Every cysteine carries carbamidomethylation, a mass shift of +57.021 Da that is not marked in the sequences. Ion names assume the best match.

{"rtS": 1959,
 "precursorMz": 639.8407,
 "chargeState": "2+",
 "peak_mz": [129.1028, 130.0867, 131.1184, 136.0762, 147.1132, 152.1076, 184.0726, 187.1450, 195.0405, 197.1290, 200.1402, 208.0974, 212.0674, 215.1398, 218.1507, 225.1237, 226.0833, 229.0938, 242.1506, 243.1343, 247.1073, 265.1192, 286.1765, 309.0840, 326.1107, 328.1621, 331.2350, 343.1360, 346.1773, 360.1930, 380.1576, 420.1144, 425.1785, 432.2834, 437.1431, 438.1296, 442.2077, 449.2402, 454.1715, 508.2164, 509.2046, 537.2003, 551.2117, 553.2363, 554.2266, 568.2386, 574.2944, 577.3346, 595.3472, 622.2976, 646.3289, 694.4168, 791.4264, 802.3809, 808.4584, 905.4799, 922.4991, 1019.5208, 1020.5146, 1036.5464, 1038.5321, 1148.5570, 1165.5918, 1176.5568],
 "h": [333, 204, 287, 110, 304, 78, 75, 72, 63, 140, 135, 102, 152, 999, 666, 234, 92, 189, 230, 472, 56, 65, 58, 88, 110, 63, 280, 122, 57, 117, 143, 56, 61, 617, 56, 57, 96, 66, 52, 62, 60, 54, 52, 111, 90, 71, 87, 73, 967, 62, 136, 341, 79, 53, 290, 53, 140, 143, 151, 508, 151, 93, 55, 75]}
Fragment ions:
- 147.1132: y1 +K
- 218.1507: y2 +A
- 331.2350: y3 +I
- 432.2834: y4 +T
- 595.3472: y5 +Y
- 694.4168: y6 +V
- 808.4584: y7 +N
- 922.4991: y8 +N
- 1036.5464: y9 +N
- 1165.5918: y10 +Q[Deamidated]
- 243.1343: b2 +LQ[Deamidated]
- 129.1028: y1-H2O
- 130.0867: y1-NH3
- 200.1402: y2-H2O
- 577.3346: y5-H2O
- 791.4264: y7-NH3
- 905.4799: y8-NH3
- 1019.5208: y9-NH3
- 1148.5570: y10-NH3
- 574.2944: y10-H2O^2
- 225.1237: b2-H2O
- 568.2386: b5-NH3
- 215.1398: a2
- 229.0938: NN internal
- 247.1073: YT-H2O internal
- 265.1192: YT internal
- 286.1765: TIA internal
- 328.1621: NNV internal
- 343.1360: NNN internal
- 442.2077: NNNV internal
- 449.2402: YTIA internal
- 136.0762: immonium Y
Candidate sequences:
* LQ[Deamidated]NNNVYTIAK (confidence 85%)
* LQN[Deamidated]NNVYTIAK (confidence 10%)
Mods: deamidation on Q2; Chemical formula: C56H91N15O19; Precursor error: +4.1 ppm; Precursor neutral mass: 1277.667 Da; Residues whose order the peaks leave open: none

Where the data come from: Origin (species): Homo sapiens. Proteins were cut into peptides with trypsin. Fragmentation technique: HCD.